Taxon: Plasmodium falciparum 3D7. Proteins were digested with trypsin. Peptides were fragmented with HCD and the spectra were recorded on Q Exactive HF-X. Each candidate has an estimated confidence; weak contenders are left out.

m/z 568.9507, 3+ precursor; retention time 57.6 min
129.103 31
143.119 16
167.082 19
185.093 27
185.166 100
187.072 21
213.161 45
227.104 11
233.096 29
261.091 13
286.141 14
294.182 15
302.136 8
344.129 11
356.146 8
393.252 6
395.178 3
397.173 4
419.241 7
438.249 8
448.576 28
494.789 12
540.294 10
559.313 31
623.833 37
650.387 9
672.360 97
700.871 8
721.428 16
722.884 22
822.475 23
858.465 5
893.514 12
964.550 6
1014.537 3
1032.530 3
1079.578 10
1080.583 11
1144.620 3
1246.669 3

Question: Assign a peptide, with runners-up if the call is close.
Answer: EMTPEEIVNSRPFR
Match confidence: 0.99

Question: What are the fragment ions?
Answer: y11++ 672.360, y10++ 623.833, y9++ 559.313, a2 233.096, y11+++ 448.576, y12++ 722.884, b2 261.091, y8++ 494.789, b3-H2O 344.129, internal PEE 356.146, y7++ 438.249, y3 419.241, y7-NH3 858.465, y10 1246.669